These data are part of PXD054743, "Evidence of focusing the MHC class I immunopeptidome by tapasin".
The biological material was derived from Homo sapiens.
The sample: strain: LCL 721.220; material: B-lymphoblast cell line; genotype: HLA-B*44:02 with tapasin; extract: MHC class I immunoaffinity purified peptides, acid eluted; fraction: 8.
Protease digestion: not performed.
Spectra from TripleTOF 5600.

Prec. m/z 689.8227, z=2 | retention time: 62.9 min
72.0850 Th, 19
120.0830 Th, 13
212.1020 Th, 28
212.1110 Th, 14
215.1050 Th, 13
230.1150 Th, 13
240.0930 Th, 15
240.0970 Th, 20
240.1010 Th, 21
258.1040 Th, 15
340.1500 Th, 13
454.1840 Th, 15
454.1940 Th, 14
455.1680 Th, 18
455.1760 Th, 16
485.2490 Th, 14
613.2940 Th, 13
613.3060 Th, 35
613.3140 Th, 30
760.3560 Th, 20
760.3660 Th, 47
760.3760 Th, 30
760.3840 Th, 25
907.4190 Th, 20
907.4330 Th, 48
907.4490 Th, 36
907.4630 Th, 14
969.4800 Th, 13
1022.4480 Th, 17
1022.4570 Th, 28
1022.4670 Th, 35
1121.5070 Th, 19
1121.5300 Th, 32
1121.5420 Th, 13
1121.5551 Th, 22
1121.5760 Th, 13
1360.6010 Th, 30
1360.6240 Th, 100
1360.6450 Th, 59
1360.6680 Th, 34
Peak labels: 485.25 is y3, 613.31 is y4, 760.38 is y5, 907.45 is y6, 1022.47 is y7, 1121.54 is y8, 258.10 is b2, 240.10 is b2-H2O, 340.15 is b3-NH3, 454.19 is b4-H2O, 455.18 is b4-NH3, 230.12 is a2, 120.08 is imm. F
Candidate peptides:
#1 QEVDFFQRYF: very likely, 90%
Modified residues: none
Formula: C66H87N15O18
Intensity explained: 27%
Backbone bonds with an ion: 6 of 9
Organism: Homo sapiens
Measured neutral mass: 1377.631 Da